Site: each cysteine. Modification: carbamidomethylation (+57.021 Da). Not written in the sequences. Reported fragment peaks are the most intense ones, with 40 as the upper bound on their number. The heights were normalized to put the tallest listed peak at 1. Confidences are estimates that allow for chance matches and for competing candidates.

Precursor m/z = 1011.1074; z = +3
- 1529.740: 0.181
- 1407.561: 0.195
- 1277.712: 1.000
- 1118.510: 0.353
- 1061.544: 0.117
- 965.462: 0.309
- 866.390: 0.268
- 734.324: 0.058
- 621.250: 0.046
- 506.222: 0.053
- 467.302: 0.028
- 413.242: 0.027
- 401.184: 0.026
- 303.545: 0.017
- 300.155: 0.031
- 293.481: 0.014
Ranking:
1. DVWWHAAVPM[Oxidation]QSAECEPTWLDSEDR (confidence 90%)
Molecular formula: C132H187N35O44S2
Theoretical neutral mass: 3030.2913 Da
Matched intensity: 48%
Bonds covered: 8 of 24
Organism: Chlamydomonas reinhardtii
Neutral mass: 3030.300 Da
Explained peaks: 401.18 -> b3; 506.22 -> y4; 621.25 -> y5; 734.32 -> y6; 866.39 -> b7; 965.46 -> b8; 1118.51 -> y9; 1407.56 -> y11

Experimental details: This one is from Chlamydomonas reinhardtii. Digestion: trypsin. The instrument was Q Exactive HF.